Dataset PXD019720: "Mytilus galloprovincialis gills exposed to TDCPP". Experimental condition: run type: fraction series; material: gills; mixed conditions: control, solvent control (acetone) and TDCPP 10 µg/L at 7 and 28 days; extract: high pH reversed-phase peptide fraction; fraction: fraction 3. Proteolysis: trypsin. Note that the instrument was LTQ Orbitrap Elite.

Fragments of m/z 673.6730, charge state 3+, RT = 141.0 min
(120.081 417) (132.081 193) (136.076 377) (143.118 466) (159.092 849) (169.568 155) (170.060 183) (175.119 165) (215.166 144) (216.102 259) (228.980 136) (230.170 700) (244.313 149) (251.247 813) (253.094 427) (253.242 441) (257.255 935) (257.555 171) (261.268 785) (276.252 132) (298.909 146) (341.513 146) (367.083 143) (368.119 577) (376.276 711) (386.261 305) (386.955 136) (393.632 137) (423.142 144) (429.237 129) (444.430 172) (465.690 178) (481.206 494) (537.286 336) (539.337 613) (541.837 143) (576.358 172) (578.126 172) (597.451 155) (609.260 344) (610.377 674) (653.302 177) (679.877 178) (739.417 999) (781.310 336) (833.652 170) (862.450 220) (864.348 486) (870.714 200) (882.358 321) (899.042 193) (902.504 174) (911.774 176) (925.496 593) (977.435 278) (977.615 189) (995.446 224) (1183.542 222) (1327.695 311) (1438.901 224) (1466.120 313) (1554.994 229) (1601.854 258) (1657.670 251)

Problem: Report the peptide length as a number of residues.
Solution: 15 residues in total.

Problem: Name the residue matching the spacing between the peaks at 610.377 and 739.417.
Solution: The gap equals 129.040 and corresponds to glutamate (E), which has a residue mass of 129.043.

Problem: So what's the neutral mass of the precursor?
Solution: First m/z − 1.00728, then × 3: 2017.997 Da.

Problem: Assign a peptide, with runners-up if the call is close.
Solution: DHDIQGDTLVWEAYK[TMT6plex]
Confidence in the match: 99%

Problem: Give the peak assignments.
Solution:
immonium Y 136.076
immonium W 159.092
cleaved tag 230.170
b(2) 253.094
b(3) 368.119
y(1) 376.276
internal-DTLV 429.237
b(4) 481.206
y(2) 539.337
b(5) 609.260
y(3) 610.377
y(4) 739.417
b(7) 781.310
b(8)-H2O 864.348
b(8) 882.358
y(5) 925.496
b(9)-H2O 977.435
b(9) 995.446

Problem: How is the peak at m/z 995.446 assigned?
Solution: m/z 995.446 represents b(9), namely the first 9 residues (DHDIQGDTL), charge 1+.

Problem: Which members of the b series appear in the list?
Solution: b2, b3, b4, b5, b7, b8 and b9.